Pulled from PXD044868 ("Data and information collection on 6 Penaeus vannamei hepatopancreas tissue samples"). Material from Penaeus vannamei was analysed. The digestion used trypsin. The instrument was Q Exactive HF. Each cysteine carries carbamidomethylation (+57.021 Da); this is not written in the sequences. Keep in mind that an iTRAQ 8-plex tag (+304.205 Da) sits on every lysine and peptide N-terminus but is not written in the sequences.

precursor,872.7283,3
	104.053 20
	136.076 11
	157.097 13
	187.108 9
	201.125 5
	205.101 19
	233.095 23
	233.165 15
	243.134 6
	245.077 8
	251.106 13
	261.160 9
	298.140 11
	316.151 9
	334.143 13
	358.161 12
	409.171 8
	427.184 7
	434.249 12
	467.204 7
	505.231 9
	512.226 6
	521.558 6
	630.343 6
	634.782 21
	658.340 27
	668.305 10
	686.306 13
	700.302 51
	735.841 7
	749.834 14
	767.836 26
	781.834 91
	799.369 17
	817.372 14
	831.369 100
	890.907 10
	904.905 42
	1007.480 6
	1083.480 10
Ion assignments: 104.053 M immonium; 136.076 Y immonium; 233.095 y2-H2O+; 233.165 int FI-CO; 243.134 int IE; 245.077 int ED; 251.106 y2+; 261.160 int FI; 298.140 int DVT-H2O; 316.151 int DVT; 334.143 y3-H2O+; 358.161 int IED; 434.249 b1+; 505.231 int FIED; 630.343 a3+; 634.782 b8++; 658.340 b3+; 700.302 b9++; 781.834 b10++; 831.369 b11++; 904.905 b12++; 1007.480 b6+; 1083.480 b15++
Top hit: ESHPHDM(ox)NMYVFIEDVTMT
Chance of being right: 0.95
Modified residues: oxidation on M7
Calculated mass: 2615.1649 Da
Precursor error: -0.7 ppm
Measured neutral mass: 2615.163 Da
Specificity: one end was not made by the enzyme
Order taken from the database: S2-H3, P4-D6, M7-N8, I13-D15, V16-T17, M18-T19